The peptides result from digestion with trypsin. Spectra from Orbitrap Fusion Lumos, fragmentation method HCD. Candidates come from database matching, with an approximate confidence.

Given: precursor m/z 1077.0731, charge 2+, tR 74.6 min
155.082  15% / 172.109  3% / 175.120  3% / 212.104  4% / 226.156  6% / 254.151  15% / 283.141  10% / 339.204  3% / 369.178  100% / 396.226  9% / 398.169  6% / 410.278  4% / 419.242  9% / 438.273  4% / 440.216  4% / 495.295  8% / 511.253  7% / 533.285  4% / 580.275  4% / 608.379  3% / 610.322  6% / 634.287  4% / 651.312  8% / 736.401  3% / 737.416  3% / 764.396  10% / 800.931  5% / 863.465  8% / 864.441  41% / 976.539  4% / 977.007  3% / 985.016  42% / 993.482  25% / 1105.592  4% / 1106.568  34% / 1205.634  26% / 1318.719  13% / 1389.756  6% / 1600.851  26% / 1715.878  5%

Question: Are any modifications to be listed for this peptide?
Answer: None.

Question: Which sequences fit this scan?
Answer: LAPGVDPNALVIEPYANPFR, 99%

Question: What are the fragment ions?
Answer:
PGVD internal: 369.178
y18(2+): 985.016
y7: 864.441
y9: 1106.568
y10: 1205.634
y14: 1600.851
y8: 993.482
PGV internal: 254.151
PG internal: 155.082
y11: 1318.719
PNA internal: 283.141
b8: 764.396
PNAL internal: 396.226
y3: 419.242
PNALV internal: 495.295
y12: 1389.756
DPNA internal: 398.169
y15: 1715.878
y14(2+): 800.931
y4: 533.285
PN internal: 212.104
b5: 438.273
PGVDPN internal: 580.275
a5: 410.278
y1: 175.120
a8: 736.401
b4: 339.204
PNALVI internal: 608.379

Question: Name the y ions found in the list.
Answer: y1, y3, y4, y7, y8, y9, y10, y11, y12, y14, y15 and y18.

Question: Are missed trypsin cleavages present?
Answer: None.

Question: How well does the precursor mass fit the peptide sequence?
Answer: Taking 1077.0731 as the calculated m/z, the error equals 0.0 ppm.

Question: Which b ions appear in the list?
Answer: b4, b5 and b8.